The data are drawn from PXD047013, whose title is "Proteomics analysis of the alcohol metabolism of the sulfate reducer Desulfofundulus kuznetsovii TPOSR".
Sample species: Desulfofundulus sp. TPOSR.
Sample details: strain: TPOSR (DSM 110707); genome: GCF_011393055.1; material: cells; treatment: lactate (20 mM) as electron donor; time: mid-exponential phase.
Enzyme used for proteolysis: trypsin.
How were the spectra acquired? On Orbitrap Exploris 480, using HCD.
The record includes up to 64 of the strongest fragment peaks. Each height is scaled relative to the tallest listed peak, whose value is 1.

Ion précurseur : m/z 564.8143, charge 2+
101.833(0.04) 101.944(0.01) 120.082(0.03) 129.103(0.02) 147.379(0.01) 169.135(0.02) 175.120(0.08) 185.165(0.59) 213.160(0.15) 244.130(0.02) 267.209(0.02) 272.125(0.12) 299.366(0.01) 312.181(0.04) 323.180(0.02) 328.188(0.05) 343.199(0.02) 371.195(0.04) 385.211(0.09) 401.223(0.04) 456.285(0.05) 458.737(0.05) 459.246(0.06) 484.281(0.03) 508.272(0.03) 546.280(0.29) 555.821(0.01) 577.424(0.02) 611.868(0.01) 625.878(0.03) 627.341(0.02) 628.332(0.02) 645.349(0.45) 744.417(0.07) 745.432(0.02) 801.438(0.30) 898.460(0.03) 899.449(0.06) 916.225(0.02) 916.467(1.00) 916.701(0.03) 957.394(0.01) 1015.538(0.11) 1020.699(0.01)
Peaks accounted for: y1 = 175.120 | y2 = 312.181 | y3 = 459.246 | y4 = 546.280 | y5 = 645.349 | y5++ = 323.180 | y6 = 744.417 | y7 = 801.438 | y7++ = 401.223 | y8 = 916.467 | y8++ = 458.737 | y9 = 1015.538 | y9++ = 508.272 | b2 = 213.160 | b3 = 328.188 | b4 = 385.211 | b5 = 484.281 | y5-H2O = 627.341 | y8-H2O = 898.460 | y8-NH3 = 899.449 | a2 = 185.165 | a5 = 456.285 | internal VDG = 272.125 | internal GVVS = 343.199 | internal VDGV = 371.195 | imm F = 120.082
Proposed sequence: LVDGVVSFHR
How sure: 0.99
Chemical formula: C51H81N15O14
Calculated mass: 1127.6087 Da
Bonds covered: 9 of 9
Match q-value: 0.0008
Protein match: Large ribosomal subunit protein bL27 (rpmA, A0A1M6FIC6)
Residues: 62-71
Termini: one end was not made by the enzyme
Residues whose order the peaks leave open: none